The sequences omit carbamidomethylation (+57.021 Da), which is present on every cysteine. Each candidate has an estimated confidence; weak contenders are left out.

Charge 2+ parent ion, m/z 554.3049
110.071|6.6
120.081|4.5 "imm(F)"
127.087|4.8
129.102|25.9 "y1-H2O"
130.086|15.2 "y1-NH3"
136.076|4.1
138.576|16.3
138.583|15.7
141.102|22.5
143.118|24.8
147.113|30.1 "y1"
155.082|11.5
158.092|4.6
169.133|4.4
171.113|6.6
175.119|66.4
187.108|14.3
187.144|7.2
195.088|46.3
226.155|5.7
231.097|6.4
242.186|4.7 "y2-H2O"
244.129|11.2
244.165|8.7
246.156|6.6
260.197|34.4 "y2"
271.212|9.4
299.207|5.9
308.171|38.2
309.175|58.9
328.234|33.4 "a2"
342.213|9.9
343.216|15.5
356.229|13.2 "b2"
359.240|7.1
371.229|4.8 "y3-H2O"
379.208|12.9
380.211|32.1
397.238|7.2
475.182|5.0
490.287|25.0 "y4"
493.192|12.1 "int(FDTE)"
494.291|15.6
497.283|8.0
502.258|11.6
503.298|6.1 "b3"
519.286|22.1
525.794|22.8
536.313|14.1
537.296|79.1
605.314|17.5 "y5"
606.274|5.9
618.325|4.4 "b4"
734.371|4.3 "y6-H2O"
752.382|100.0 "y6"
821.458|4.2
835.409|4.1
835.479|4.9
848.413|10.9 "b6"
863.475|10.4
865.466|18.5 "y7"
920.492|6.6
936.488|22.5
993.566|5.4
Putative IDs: {"K[+114.0429]IFDTEIK": "firm"}
Chemical formula: C50H82N12O16; Precursor mass error: -1.7 ppm; Cleavages seen: 6 of 7; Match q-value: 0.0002; From protein: Polyadenylate-binding protein (A0A0F7ST56); Taxon: Phaffia rhodozyma; Residues whose order the peaks leave open: T5-E6

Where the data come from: Species: Phaffia rhodozyma. The sample: strain: CBS 6938; genotype: wild type; material: cells; time: 12 h culture; extract: K-ε-GG ubiquitin remnant peptide enrichment. The protease here was trypsin. Precursors were fragmented using HCD; instrument: Q Exactive HF-X.